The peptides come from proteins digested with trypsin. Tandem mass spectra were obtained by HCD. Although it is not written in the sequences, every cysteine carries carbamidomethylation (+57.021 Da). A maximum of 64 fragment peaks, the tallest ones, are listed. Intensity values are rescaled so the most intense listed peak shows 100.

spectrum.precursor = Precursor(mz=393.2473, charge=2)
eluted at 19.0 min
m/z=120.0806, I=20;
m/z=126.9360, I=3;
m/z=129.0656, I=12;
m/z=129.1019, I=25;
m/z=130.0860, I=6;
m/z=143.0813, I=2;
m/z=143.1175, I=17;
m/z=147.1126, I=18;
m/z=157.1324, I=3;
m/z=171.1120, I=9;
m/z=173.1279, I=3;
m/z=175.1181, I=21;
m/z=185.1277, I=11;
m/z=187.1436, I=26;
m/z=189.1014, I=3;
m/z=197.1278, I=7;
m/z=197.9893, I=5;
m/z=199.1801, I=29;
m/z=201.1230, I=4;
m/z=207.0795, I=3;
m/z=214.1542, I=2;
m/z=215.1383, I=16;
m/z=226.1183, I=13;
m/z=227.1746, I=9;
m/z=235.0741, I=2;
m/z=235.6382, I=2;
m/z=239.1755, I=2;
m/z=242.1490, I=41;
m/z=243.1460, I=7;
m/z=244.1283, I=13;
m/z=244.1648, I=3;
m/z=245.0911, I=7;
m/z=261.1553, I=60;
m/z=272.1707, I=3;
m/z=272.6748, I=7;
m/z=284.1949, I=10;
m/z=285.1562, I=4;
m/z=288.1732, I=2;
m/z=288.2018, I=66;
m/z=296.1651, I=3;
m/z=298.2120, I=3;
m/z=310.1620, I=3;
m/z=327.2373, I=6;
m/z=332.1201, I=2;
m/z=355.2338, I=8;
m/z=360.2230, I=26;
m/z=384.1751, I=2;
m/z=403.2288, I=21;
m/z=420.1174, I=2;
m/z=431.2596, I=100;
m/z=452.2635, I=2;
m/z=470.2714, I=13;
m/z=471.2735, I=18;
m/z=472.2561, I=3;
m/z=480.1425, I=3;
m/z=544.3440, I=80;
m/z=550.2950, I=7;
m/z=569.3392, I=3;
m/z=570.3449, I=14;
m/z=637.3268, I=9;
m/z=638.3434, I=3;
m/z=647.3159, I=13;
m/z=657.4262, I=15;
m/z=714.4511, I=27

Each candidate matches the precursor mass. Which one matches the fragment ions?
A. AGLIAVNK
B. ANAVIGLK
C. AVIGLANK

The answer is AGLIAVNK, option A. Matching the b and y ions to the spectrum gives 11 for A, 2 for B and 5 for C.

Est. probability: 0.99
Ions assigned: 129.07 b2, 129.10 y1-H2O, 130.09 y1-NH3, 143.12 int(GL-CO), 147.11 y1, 157.13 int(IA-CO), 171.11 int(GL), 185.13 int(IA), 199.18 int(LI-CO), 214.15 a3, 227.17 int(LI), 242.15 b3, 243.15 y2-H2O, 244.13 y2-NH3, 261.16 y2, 272.67 y5²⁺, 284.19 int(GLI), 285.16 int(AVN), 298.21 int(LIA), 327.24 a4, 355.23 b4, 360.22 y3, 431.26 y4, 544.34 y5, 657.43 y6, 714.45 y7